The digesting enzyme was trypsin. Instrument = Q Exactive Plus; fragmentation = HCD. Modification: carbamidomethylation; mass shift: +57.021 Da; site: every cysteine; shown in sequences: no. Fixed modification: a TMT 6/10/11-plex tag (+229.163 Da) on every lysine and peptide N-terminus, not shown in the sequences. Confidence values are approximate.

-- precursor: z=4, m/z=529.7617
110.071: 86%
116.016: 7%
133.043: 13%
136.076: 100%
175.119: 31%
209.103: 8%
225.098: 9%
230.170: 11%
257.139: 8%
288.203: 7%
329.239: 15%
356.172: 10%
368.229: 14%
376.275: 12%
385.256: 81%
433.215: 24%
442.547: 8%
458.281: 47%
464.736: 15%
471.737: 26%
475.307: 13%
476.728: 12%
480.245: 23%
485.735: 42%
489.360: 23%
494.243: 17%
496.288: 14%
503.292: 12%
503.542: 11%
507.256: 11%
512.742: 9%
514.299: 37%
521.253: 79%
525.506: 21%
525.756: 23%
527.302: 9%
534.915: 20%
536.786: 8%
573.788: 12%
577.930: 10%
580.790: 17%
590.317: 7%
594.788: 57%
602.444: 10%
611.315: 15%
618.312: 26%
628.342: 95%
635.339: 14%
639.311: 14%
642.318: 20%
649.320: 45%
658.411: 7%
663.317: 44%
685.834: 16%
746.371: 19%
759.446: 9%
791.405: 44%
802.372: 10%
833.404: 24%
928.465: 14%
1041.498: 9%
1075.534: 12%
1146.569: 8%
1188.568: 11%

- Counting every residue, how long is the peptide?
  Its length is 15 residues.

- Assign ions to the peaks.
  175.119: y1 +R; 288.203: y2 +L; 385.256: y3 +P; 514.299: y4 +E; 628.342: y5 +N; 791.405: y6 +Y; 928.465: y7 +H; 464.736: y7 2+; 1075.534: y8 +F; 1146.569: y9 +A; 573.788: y9 2+; 642.318: y10 2+ +H; 685.834: y11 2+ +S; 329.239: b1 +V; 458.281: b2 +E; 618.312: b3 +C; 746.371: b4 +Q; 833.404: b5 +S; 485.735: b6 2+ +H; 1041.498: b7 +A; 521.253: b7 2+; 1188.568: b8 +F; 594.788: b8 2+; 663.317: b9 2+ +H; 442.547: b9 3+; 534.915: b11 3+ +YN; 577.930: b12 3+ +E; 368.229: y3-NH3; 496.288: y4-H2O; 611.315: y5-NH3; 476.728: b6-H2O 2+; 512.742: b7-NH3 2+; 590.317: a3; 525.506: prec-NH3 4+; 209.103: int. HA; 225.098: int. SH; 356.172: int. HAF; 110.071: imm(H); 133.043: imm(C(cam)); 136.076: imm(Y); 230.170: whole tag; 525.756: prec-NH3 4+ isotope

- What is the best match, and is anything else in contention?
  #1 VECQSHAFHYNEPLR (confidence 99%)

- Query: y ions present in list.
  y1, y2, y3, y4, y5, y6, y7, y8, y9, y10 and y11.